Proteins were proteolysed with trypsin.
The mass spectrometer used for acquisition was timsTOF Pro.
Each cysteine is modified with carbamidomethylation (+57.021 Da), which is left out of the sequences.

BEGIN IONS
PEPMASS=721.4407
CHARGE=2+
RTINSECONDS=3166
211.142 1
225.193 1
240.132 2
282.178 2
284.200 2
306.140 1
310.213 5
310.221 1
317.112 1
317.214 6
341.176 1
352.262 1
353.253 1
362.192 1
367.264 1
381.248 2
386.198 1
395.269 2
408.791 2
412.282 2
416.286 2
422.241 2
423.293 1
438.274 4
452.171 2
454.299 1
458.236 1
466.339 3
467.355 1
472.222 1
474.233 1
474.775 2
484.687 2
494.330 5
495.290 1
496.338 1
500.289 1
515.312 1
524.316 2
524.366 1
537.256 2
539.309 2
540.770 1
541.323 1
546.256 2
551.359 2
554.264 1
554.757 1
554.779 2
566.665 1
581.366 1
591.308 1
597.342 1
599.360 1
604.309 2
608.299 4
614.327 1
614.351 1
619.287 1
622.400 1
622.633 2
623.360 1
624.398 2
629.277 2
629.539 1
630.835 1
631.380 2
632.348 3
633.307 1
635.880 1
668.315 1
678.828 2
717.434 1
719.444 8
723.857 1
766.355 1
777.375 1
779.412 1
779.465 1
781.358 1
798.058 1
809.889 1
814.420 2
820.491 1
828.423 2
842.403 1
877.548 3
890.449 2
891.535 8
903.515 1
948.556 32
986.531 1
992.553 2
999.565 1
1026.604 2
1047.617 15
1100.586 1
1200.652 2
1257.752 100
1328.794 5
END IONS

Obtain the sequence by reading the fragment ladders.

The precursor m/z of 721.4407 at charge 2+ translates to a neutral mass of 1440.867 Da.

Take water plus a proton (19.018) as the start and read the y series from the C-terminus:
y ion 317.214: +298.196 = residues left unassigned
y ion 416.286: +99.072 = V
y ion 719.444: +303.158 = a gap that fits F + R (order open)
y ion 820.491: +101.047 = T
y ion 891.535: +71.044 = A
y ion 948.556: +57.021 = G
y ion 1047.617: +99.061 = V
y ion 1257.752: +210.135 = a gap that fits L/I + P (order open)
y ion 1328.794: +71.042 = A
From: last y ion; to: whole peptide (MH+); difference: 113.08 = L/I

b series, reading in from the N-terminus, initial value a proton (1.007):
b ion 282.178: +281.171 = residues left unassigned
b ion 395.269: +113.091 = L/I
b ion 494.330: +99.061 = V
b ion 551.359: +57.029 = G
b ion 622.400: +71.041 = A
b ion 1026.604: +404.204 = residues left unassigned

From b 282.178, y 1257.752 and the neutral mass: 97.05 = P

Reading, N- to C-terminus: LAPLVGAT{303.158}V{298.196} (unresolved stretches are given as masses). I and L are not distinguished.

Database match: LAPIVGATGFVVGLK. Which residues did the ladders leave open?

GFV weighs 303.158, for the gap of 303.158.
GLK weighs 298.200, for the gap of 298.196.
Total: 1440.870 Da calculated, 1440.867 Da from the precursor.

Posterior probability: 0.99
Peak annotations:
* 317.21 = y(3) +GLK
* 416.29 = y(4) +V
* 719.44 = y(7) +GFV
* 820.49 = y(8) +T
* 891.54 = y(9) +A
* 948.56 = y(10) +G
* 474.78 = y(10)^2+
* 1047.62 = y(11) +V
* 524.32 = y(11)^2+
* 1257.75 = y(13) +PI
* 1328.79 = y(14) +A
* 282.18 = b(3) +LAP
* 395.27 = b(4) +I
* 494.33 = b(5) +V
* 551.36 = b(6) +G
* 622.40 = b(7) +A
* 1026.60 = b(11)
* 515.31 = y(11)-18^2+
* 466.34 = a(5)
* 211.14 = int PI
* 310.21 = int PIV
* 381.25 = int APIV
* 438.27 = int PIVGA